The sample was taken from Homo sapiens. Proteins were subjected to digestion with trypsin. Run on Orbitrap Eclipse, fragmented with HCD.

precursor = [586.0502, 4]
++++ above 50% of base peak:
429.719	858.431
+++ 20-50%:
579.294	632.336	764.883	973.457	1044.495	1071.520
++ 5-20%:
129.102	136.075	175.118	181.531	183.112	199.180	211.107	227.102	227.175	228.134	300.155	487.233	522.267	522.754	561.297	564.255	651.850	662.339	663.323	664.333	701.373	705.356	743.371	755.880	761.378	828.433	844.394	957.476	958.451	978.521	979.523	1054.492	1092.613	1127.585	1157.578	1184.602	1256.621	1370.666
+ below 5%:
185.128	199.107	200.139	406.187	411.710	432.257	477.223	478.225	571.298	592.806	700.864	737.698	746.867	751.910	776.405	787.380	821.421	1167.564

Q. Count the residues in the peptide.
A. Its length is 20 residues.

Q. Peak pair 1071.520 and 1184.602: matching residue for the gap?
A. The separation is 113.082, consistent with leucine or isoleucine (L/I) at residue mass 113.084.

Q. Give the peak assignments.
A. 175.12 (y1); 185.13 (int(LA)); 199.11 (int(PE-28)); 199.18 (int(IL-28)); 200.14 (a2); 211.11 (b2-17); 227.10 (int(PE)); 227.18 (int(IL)); 228.13 (b2); 300.16 (int(LAD)); 429.72 (y7(2+)); 432.26 (y3); 478.23 (y8-18(2+)); 487.23 (y8(2+)); 522.75 (y9(2+)); 561.30 (y4); 571.30 (int(LRWD)); 579.29 (y10(2+)); 592.81 (b10(2+)); 632.34 (y5); 662.34 (y17(3+)); 705.36 (y18(3+)); 743.37 (y19(3+)); 761.38 (y6); 858.43 (y7); 973.46 (y8); 1044.50 (y9); 1054.49 (b9-17); 1071.52 (b9); 1157.58 (y10); 1184.60 (b10)

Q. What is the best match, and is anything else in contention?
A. INESLRWDGILADPEAEKER 99%